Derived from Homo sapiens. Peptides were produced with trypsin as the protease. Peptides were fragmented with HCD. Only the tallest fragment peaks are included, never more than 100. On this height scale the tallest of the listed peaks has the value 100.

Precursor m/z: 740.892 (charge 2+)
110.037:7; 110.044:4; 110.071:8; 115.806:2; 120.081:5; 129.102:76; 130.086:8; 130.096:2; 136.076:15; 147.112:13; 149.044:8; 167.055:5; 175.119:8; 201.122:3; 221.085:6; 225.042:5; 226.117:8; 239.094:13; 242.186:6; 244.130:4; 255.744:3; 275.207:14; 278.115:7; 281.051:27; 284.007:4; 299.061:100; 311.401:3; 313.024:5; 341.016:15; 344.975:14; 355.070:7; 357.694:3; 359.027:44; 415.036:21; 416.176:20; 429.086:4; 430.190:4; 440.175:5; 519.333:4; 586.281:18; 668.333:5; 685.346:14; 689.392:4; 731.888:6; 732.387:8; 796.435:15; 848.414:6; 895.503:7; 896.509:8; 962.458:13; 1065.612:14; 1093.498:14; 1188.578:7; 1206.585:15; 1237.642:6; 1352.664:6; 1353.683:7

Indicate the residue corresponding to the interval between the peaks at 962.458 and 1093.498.
That is a gap of 131.040, so it matches methionine (M) (residue mass 131.040).

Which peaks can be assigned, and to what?
147.112 = y1 +K, 275.207 = y2 +K, 519.333 = y4 +ML, 796.435 = y6 +YN, 895.503 = y7 +V, 1065.612 = y9 +GI, 1237.642 = y11 +GN(deam), 244.130 = b2 +KD, 416.176 = b4 +GN(deam), 586.281 = b6 +GI, 685.346 = b7 +V, 848.414 = b8 +Y, 962.458 = b9 +N, 1093.498 = b10 +M, 1206.585 = b11 +L, 129.102 = y1-H2O, 130.086 = y1-NH3, 226.117 = b2-H2O, 668.333 = b7-NH3, 1188.578 = b11-H2O, 731.888 = parent-H2O++, 732.387 = parent-NH3++, 136.076 = imm. Y, 896.509 = y7 13C

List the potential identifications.
KDGN(deam)GIVYNMLKK 0.99